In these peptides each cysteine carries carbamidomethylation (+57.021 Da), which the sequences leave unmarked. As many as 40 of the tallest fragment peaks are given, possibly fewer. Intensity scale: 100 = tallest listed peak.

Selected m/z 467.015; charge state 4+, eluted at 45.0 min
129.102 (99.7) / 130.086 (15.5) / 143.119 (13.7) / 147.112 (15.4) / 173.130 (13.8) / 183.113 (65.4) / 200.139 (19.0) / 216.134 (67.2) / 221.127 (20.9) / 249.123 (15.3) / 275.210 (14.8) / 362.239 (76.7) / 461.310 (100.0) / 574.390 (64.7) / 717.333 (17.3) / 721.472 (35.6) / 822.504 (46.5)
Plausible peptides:
  QVVGKDTDTVTFLVSKK (prob. 90%)
Modified residues: none
Chemical formula: C83H141N21O27
Matched intensity: 84%
Bond coverage: 7 of 16
Protein's organism: Streptococcus mutans
Neutral mass: 1864.031 Da
Identified fragments: 129.102 y1-H2O, 130.086 y1-NH3, 147.112 y1, 200.139 a2, 216.134 internal-SK, 221.127 internal-TF-CO, 249.123 internal-TF, 275.210 y2, 362.239 y3, 461.310 y4, 574.390 y5, 721.472 y6, 822.504 y7

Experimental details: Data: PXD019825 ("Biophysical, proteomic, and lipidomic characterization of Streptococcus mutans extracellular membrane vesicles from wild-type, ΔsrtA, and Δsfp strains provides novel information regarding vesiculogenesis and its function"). Taxon: Streptococcus mutans serotype C. Sample details: material: cytoplasmic membrane; medium: Terleckyj defined medium; genotype: sfp deletion. Proteolysis: trypsin. Data acquired on Q Exactive HF.